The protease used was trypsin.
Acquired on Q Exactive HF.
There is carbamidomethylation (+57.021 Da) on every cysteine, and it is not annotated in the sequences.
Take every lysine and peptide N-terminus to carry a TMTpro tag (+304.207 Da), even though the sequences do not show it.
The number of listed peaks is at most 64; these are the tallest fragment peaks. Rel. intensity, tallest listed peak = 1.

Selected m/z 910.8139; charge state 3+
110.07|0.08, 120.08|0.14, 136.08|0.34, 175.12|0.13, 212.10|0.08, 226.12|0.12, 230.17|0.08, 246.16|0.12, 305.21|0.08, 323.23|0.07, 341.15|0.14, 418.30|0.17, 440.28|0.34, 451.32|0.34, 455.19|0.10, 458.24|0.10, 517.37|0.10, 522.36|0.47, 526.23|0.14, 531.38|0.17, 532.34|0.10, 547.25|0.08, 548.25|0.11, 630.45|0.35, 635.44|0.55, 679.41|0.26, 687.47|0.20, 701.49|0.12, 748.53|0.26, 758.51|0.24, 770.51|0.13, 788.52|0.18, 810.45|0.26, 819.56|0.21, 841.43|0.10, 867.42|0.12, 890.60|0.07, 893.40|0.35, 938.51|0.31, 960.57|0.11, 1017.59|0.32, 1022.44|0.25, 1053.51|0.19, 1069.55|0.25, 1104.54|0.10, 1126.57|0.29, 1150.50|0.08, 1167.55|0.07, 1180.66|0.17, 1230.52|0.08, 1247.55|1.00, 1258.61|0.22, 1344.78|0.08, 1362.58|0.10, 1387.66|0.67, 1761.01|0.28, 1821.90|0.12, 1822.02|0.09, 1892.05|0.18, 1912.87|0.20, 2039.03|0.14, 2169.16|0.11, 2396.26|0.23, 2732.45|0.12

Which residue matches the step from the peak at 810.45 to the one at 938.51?
Observed 128.06, residue mass 128.06, matched to glutamine (Q).

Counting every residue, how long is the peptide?
19 amino acid residues.

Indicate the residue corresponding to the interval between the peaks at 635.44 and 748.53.
Subtraction gives 113.09, which matches the residue mass of leucine or isoleucine (L/I) (113.08).

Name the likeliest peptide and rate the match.
NLFMQMGMEPNENAAIIAK
Confidence in the match: 98%
Close rivals: -

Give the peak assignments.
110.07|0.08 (?), 120.08|0.14 (F immonium), 136.08|0.34 (?), 175.12|0.13 (?), 212.10|0.08 (?), 226.12|0.12 (?), 230.17|0.08 (?), 246.16|0.12 (?), 305.21|0.08 (cleaved tag), 323.23|0.07 (?), 341.15|0.14 (int(EPN)), 418.30|0.17 (?), 440.28|0.34 (?), 451.32|0.34 (y1), 455.19|0.10 (int(PNEN)), 458.24|0.10 (?), 517.37|0.10 (?), 522.36|0.47 (y2), 526.23|0.14 (int(PNENA)), 531.38|0.17 (?), 532.34|0.10 (b2), 547.25|0.08 (?), 548.25|0.11 (?), 630.45|0.35 (?), 635.44|0.55 (y3), 679.41|0.26 (b3), 687.47|0.20 (?), 701.49|0.12 (?), 748.53|0.26 (y4), 758.51|0.24 (?), 770.51|0.13 (?), 788.52|0.18 (?), 810.45|0.26 (b4), 819.56|0.21 (y5), 841.43|0.10 (?), 867.42|0.12 (?), 890.60|0.07 (y6), 893.40|0.35 (?), 938.51|0.31 (b5), 960.57|0.11 (?), 1017.59|0.32 (?), 1022.44|0.25 (?), 1053.51|0.19 (?), 1069.55|0.25 (b6), 1104.54|0.10 (?), 1126.57|0.29 (b7), 1150.50|0.08 (?), 1167.55|0.07 (?), 1180.66|0.17 (?), 1230.52|0.08 (?), 1247.55|1.00 (?), 1258.61|0.22 (?), 1344.78|0.08 (y10), 1362.58|0.10 (?), 1387.66|0.67 (?), 1761.01|0.28 (?), 1821.90|0.12 (?), 1822.02|0.09 (?), 1892.05|0.18 (?), 1912.87|0.20 (?), 2039.03|0.14 (?), 2169.16|0.11 (?), 2396.26|0.23 (?), 2732.45|0.12 (?)

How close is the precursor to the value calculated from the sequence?
The error is 0.0 ppm, given a calculated m/z of 910.8139.

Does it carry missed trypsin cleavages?
No missed cleavages.

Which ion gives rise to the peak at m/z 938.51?
Identity of m/z 938.51: b5 - the first 5 residues (NLFMQ), charge 1+.